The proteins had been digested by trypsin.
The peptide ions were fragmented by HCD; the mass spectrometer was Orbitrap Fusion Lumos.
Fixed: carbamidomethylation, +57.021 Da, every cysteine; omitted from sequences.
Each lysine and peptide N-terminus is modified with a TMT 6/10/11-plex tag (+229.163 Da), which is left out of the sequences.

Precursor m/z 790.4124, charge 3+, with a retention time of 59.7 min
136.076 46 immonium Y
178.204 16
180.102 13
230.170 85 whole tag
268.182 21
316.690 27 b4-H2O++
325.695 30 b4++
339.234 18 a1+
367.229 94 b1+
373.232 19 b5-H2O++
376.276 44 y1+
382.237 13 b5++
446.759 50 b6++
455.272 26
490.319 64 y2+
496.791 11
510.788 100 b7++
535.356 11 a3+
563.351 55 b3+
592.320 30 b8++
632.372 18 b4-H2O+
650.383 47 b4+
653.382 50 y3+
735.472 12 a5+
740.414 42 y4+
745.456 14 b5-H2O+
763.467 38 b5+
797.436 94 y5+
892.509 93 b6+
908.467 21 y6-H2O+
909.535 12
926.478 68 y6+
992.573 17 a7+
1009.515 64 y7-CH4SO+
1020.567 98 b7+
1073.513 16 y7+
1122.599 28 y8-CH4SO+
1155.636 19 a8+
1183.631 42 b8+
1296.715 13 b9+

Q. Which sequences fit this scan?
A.
- HPVSLEQYLM(+15.99)EGSYNK | very high, 99%

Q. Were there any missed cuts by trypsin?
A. It has none.